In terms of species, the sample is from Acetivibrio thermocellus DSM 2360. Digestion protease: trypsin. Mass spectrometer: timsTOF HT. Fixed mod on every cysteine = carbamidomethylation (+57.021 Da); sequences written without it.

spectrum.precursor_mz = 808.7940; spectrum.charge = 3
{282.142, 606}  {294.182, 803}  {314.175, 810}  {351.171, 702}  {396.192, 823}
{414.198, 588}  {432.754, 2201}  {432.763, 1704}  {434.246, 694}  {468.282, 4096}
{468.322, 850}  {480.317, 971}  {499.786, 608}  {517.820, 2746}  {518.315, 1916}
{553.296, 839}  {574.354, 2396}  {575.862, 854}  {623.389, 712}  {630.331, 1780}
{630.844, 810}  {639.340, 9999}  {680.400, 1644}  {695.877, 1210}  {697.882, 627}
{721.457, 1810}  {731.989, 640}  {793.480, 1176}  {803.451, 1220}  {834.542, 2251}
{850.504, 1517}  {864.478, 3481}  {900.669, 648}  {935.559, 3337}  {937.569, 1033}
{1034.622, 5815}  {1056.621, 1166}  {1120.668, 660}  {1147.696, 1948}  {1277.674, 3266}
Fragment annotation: 294.182 y2 | 864.478 y8 | 1277.674 y12 | 639.340 y12^2 | 695.877 y13^2 | 314.175 b3 | 680.400 b7 | 793.480 b8 | 935.559 b10 | 1034.622 b11 | 1147.696 b12 | 630.331 y12-H2O^2 | 414.198 int. PTTN | 480.317 int. PLGVI
Likeliest peptide: IAEPLGVIAAVIPTTNPTSTAIFK, high
Chemical formula: C112H186N26O33 | Theoretical neutral mass: 2423.3676 Da | Precursor mass error: -3.0 ppm | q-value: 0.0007 | Protein's organism: Acetivibrio thermocellus | Precursor neutral mass: 2423.360 Da